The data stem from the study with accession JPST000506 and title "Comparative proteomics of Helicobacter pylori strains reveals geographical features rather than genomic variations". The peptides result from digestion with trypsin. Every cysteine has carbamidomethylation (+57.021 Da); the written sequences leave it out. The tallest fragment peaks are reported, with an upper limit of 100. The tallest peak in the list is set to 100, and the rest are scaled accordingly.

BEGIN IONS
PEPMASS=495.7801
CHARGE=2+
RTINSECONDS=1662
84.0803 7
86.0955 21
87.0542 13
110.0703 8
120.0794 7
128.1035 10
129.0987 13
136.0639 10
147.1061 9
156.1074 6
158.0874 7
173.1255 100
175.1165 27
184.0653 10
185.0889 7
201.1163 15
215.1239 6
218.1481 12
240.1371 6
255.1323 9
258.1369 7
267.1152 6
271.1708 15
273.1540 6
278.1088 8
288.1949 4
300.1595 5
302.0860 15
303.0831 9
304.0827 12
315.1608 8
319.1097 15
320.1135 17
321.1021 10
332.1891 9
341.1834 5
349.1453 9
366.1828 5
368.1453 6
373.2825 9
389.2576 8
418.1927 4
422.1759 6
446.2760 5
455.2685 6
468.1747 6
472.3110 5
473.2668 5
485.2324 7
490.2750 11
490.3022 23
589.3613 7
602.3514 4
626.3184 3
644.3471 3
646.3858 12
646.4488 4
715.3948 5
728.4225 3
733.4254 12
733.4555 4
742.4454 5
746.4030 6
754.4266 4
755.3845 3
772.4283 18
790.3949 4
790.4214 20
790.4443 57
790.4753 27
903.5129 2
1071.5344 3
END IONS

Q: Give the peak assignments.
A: 86.10 (immonium L/I); 158.09 (y1-NH3); 173.13 (a2); 175.12 (y1); 201.12 (b2); 240.14 (b3-H2O); 258.14 (b3); 271.17 (y2-NH3); 288.19 (y2); 315.16 (LGSG internal); 389.26 (y3); 473.27 (y4-NH3); 490.30 (y4); 589.36 (y5); 646.39 (y6); 715.39 (y7-H2O); 733.43 (y7); 772.43 (y8-H2O); 790.44 (y8); 903.51 (y9)

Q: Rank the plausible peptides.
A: SLGSGVTTLR
Confidence in the match: 99%